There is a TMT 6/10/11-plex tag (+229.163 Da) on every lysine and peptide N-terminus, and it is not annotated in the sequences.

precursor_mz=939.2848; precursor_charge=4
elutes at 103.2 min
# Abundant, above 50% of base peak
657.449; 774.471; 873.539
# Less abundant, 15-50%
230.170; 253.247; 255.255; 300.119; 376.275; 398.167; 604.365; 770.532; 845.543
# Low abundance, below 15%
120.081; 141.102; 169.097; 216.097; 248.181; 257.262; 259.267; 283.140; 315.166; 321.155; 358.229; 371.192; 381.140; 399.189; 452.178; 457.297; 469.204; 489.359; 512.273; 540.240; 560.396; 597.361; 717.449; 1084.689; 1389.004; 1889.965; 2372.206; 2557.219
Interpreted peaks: 376.28 = y1, 489.36 = y2, 560.40 = y3, 657.45 = y4, 770.53 = y5, 1084.69 = y8, 358.23 = b1, 457.30 = b2, 604.37 = b3, 717.45 = b4, 774.47 = b5, 873.54 = b6, 845.54 = a6, 141.10 = int PA-CO, 169.10 = int PA, 216.10 = int SQ, 283.14 = int PAN, 300.12 = int PSD, 315.17 = int SQV, 398.17 = int PAND, 399.19 = int PSDV, 469.20 = int PANDA, 512.27 = int PSDVL, 540.24 = int PANDAA, 120.08 = F immonium, 230.17 = tag ion
Possible sequences:
1. QVFLGVPANDAAATSGGFIPSDVLISQVLPAIK	highly likely
Modified residues: only the fixed ones
Theoretical neutral mass: 3753.1122 Da
Mass error: -0.6 ppm
Explained intensity: 83%
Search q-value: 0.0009
From protein: Acidic endochitinase (KIW84_065250, A0A9D4WDT6)
Species: Pisum sativum
Residues whose order the peaks leave open: P7-I25, S26-V28

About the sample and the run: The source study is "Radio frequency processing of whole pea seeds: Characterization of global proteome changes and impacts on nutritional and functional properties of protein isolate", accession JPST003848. Organism: Lathyrus oleraceus subsp. oleraceus. Sample conditions: material: seed protein isolate. Protein cleavage by trypsin. MS instrument: Q Exactive.